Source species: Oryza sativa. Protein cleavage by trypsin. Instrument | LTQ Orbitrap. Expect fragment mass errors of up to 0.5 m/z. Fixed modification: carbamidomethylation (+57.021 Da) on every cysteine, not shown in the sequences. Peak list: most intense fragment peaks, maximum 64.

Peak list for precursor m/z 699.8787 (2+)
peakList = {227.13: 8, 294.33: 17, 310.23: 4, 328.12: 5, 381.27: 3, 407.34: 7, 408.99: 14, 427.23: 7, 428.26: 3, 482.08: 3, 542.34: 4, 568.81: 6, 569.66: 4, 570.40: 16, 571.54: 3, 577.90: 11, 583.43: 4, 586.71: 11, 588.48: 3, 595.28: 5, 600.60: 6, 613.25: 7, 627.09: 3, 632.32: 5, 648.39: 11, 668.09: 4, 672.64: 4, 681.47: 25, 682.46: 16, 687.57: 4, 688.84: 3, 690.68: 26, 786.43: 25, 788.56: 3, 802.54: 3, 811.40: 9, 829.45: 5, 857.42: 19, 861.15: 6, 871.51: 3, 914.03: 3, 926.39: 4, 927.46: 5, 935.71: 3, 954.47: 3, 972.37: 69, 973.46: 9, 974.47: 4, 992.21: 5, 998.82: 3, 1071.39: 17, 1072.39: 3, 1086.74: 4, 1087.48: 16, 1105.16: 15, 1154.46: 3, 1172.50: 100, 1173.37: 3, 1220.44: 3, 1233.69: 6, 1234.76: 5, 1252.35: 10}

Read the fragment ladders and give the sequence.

The precursor sits at m/z 699.8787 with charge 2+, so the neutral mass is 1397.743 Da.

y ions read from the C-terminal end; the starting point is water plus a proton (19.018):
y2 294.33: +275.31 = maybe C(+57.02) + D, or F + K/Q, or K/Q + M(+15.99); order not shown
y3 407.34: +113.01 = L/I
y4 570.40: +163.06 = Y
y6 786.43: +216.03 = maybe D + T, or E + S; order not shown
y7 857.42: +70.99 = A
y8 972.37: +114.95 = D
y9 1071.39: +99.02 = V
y10 1172.50: +101.11 = T
Final y -> MH+: 226.25 = maybe E + P, or L/I + L/I; order not shown

The b series goes from the N-terminus, and its starting value is a proton (1.007):
b2 227.13: +226.12 = maybe E + P, or L/I + L/I; order not shown
b3 328.12: +100.99 = T
b4 427.23: +99.11 = V
b5 542.34: +115.11 = D
b6 613.25: +70.91 = A
b8 829.45: +216.20 = maybe D + T, or E + S; order not shown
b(n) 1252.35: +422.90 = an unresolved gap
Last b ion to whole peptide (MH+, less water): 128.39 = K/Q

From b 1252.35, y 294.33 and the neutral mass: 146.92 = F

Together the steps give <226.12>TVDA<216.20>YLF(K/Q), with each open stretch written as its mass. I and L are not distinguished.

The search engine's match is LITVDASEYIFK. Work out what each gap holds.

LI accounts for the 226.12 gap (calc. 226.168).
SE accounts for the 216.20 gap (calc. 216.075).
Whole peptide: calculated 1397.744 Da, measured 1397.743.

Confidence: 0.99
Identified fragments: y2 294.33, y3 407.34, y4 570.40, y6 786.43, y7 857.42, y8 972.37, y9 1071.39, y10 1172.50, y10++ 586.71, b2 227.13, b3 328.12, b4 427.23, b5 542.34, b6 613.25, b8 829.45, b11 1252.35, y8-H2O 954.47, y10-H2O 1154.46, y10-H2O++ 577.90, b3-H2O 310.23, b4-H2O 408.99, b6-H2O 595.28, b8-H2O 811.40, b10-H2O 1087.48, precursor-H2O++ 690.68, y4 iso1 571.54, y8 iso1 973.46, y9 iso1 1072.39, y10 iso1 1173.37